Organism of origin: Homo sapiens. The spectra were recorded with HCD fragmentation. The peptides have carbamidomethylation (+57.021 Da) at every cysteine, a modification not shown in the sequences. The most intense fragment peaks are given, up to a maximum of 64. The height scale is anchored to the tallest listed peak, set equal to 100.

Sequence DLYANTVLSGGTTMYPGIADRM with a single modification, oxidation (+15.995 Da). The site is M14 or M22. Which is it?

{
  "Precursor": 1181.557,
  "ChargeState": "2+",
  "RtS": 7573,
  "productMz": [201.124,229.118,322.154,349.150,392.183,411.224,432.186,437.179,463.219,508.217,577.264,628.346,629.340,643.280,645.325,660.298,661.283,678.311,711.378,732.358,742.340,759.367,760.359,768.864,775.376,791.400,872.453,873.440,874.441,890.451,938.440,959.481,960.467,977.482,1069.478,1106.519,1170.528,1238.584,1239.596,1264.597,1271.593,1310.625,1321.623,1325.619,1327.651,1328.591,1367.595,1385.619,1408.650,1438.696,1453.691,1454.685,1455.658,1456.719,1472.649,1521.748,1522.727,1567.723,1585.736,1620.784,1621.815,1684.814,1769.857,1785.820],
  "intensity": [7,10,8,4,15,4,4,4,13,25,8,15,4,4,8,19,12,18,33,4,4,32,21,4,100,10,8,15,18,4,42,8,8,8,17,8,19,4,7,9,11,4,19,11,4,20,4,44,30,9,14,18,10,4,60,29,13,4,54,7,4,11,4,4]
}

Modified at M22: DLYANTVLSGGTTMYPGIADRM[+15.9949]. Localization to M22 is in line with y4+ at 508.217, y7+ at 775.376 and y8+ at 938.440; localization to M14 is not.

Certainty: 99%
What each peak is:
m/z 201.124: a2+
m/z 229.118: b2+
m/z 322.154: y2+
m/z 349.150: internal YAN
m/z 392.183: b3+
m/z 437.179: y3+
m/z 463.219: b4+
m/z 508.217: y4+
m/z 577.264: b5+
m/z 660.298: b6-H2O+
m/z 661.283: b6-NH3+
m/z 678.311: b6+
m/z 711.378: y7-CH4SO+
m/z 759.367: b7-H2O+
m/z 775.376: y7+
m/z 872.453: b8-H2O+
m/z 873.440: b8-NH3+
m/z 874.441: y8-CH4SO+
m/z 938.440: y8+
m/z 959.481: b9-H2O+
m/z 960.467: b9-NH3+
m/z 1069.478: y9+
m/z 1170.528: y10+
m/z 1264.597: y12-CH4SO+
m/z 1321.623: y13-CH4SO+
m/z 1328.591: y12+
m/z 1367.595: y13-H2O+
m/z 1385.619: y13+
m/z 1408.650: y14-CH4SO+
m/z 1472.649: y14+
m/z 1567.723: y15-H2O+
m/z 1585.736: y15+